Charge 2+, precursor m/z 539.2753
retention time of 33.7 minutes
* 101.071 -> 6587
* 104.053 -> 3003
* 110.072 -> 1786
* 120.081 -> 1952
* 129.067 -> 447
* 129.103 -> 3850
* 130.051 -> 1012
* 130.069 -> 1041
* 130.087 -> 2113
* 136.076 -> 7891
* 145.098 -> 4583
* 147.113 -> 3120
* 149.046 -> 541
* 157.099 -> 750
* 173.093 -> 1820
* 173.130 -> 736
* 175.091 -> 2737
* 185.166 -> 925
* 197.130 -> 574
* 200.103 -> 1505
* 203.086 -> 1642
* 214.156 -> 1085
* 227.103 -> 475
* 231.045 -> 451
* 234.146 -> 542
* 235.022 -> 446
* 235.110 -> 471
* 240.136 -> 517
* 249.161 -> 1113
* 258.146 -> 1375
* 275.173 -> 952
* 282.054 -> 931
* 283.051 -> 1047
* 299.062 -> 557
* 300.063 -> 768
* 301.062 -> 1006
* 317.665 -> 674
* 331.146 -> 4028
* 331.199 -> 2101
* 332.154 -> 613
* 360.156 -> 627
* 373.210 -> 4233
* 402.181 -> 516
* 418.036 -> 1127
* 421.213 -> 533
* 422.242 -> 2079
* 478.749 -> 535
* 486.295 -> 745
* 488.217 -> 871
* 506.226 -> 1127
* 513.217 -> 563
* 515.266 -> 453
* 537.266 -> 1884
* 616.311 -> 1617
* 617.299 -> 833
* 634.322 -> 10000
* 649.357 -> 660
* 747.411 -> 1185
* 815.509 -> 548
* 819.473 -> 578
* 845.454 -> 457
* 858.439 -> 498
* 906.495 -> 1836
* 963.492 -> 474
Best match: MAQIPN[+0.9840]FQK
Confidence in the match: very strong
Chemical formula: C48H76N12O14S
Calculated mass: 1076.5325 Da
Mass error: +3.3 ppm
Matched intensity: 49%
Protein: Rotenone-insensitive NADH-ubiquinone oxidoreductase, mitochondrial (NDI1, P32340)
Location: 410-418
Protein's organism: Saccharomyces cerevisiae
Observed mass: 1076.536 Da
Order not fixed by the main ion series: M1-A2
Annotation:
147.113: y1+
275.173: y2+
422.242: y3+
537.266: y4+
634.322: y5+
317.665: y5++
747.411: y6+
203.086: b2+
331.146: b3+
129.103: y1-H2O+
130.087: y1-NH3+
258.146: y2-NH3+
617.299: y5-NH3+
858.439: y7-NH3+
175.091: a2+
360.156: int(PN[+0.9840]F)
488.217: int(PN[+0.9840]FQ)
101.071: immonium Q
104.053: immonium M
120.081: immonium F

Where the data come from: Species: Saccharomyces cerevisiae. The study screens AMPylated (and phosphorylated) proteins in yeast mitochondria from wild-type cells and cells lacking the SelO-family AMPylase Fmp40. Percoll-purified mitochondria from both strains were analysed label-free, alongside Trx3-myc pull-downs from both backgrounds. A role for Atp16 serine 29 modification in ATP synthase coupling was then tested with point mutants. Cleavage enzyme: trypsin. Peptides were fragmented with HCD.